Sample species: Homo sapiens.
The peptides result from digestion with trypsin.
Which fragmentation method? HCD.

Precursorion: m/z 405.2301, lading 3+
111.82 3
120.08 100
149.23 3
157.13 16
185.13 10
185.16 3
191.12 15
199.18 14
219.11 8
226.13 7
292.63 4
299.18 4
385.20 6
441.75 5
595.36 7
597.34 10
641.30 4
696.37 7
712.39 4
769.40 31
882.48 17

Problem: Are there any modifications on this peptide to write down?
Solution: No, none.

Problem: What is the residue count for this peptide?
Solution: Residues: 10.

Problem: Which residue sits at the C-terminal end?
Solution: That is lysine (K).

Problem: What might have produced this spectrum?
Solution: FALLGDFFRK - high

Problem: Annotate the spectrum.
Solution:
120.08 → imm F
157.13 → internal AL-28
185.13 → internal AL
191.12 → a2
219.11 → b2
299.18 → y4^2+
385.20 → y6^2+
441.75 → y7^2+
597.34 → y4
712.39 → y5
769.40 → y6
882.48 → y7

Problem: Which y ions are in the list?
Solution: y4, y5, y6 and y7.

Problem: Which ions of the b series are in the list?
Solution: b2.

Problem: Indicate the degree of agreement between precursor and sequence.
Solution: Computed m/z 405.2291, giving +2.4 ppm error.